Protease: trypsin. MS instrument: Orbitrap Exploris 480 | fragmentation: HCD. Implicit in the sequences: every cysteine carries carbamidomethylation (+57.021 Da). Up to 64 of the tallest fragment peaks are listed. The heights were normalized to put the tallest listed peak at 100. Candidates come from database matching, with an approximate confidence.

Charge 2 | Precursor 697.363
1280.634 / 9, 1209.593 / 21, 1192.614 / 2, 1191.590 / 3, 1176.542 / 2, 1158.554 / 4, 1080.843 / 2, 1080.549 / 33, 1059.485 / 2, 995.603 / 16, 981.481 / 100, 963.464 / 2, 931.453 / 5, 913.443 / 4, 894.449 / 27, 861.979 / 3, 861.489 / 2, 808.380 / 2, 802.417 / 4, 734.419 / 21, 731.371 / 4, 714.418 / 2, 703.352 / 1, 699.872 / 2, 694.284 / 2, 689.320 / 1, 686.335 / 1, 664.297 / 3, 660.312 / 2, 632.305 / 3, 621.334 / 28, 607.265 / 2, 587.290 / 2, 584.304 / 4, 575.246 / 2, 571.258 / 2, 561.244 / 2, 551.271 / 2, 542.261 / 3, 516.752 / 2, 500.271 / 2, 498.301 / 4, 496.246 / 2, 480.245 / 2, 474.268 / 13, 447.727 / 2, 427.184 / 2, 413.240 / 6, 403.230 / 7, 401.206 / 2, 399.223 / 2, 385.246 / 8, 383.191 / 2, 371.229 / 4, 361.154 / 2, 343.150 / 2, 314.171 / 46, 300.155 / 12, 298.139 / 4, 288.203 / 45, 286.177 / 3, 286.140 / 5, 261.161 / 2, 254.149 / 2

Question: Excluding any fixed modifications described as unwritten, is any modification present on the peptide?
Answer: No, nothing to report.

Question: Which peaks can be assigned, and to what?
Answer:
288.203: y2 +IR
403.230: y3 +D
474.268: y4 +A
621.334: y5 +F
734.419: y6 +L
894.449: y7 +C
447.727: y7++
981.481: y8 +S
1080.549: y9 +V
1209.593: y10 +E
1280.634: y11 +A
314.171: b3 +LAE
413.240: b4 +V
500.271: b5 +S
963.464: y8-H2O
1191.590: y10-H2O
632.305: y11-NH3++
286.177: a3
385.246: a4
261.161: int LF
300.155: int AEV
361.154: int SCL

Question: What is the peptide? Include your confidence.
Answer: LAEVSCLFADIR
Confidence: 0.99
Competing matches: none

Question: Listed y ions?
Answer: y2, y3, y4, y5, y6, y7, y8, y9, y10 and y11.

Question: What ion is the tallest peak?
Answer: What appears at m/z 981.481 is y8, namely the last 8 residues (SCLFADIR), charge 1+.

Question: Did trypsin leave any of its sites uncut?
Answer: No missed cleavages.

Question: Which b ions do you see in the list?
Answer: b3, b4 and b5.